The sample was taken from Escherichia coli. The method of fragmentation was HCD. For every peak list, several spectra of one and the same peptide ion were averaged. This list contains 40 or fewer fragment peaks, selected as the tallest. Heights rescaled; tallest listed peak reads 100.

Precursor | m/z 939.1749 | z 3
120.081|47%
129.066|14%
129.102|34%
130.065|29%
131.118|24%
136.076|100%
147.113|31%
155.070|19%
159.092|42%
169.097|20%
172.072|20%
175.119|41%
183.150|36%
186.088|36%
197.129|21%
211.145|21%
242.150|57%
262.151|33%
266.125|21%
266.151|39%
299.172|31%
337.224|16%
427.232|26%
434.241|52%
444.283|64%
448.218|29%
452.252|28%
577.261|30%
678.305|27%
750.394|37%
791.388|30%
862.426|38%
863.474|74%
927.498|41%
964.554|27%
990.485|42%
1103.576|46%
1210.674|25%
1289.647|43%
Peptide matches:
#1 HQVNVTALVPPAVSLWLQALTEGESR: 99%
Molecular formula: C126H203N35O38; Explained intensity: 55%; Backbone bonds with an ion: 14 of 25; Order not shown by the fragments: H1-Q2, V3-A7, P10-L15, G23-E24
Annotation:
- y1, 175.119
- y2, 262.151
- y4, 448.218
- y5, 577.261
- y6, 678.305
- y7, 791.388
- y8, 862.426
- y9, 990.485
- y10, 1103.576
- y11, 1289.647
- y17^2, 927.498
- b2, 266.125
- b7, 750.394
- b8, 863.474
- b12-NH3, 1210.674
- PA internal, 169.097
- VP internal, 197.129
- LQ internal, 242.150
- PPA internal, 266.151
- PPAVS internal, 452.252
- imm. W, 159.092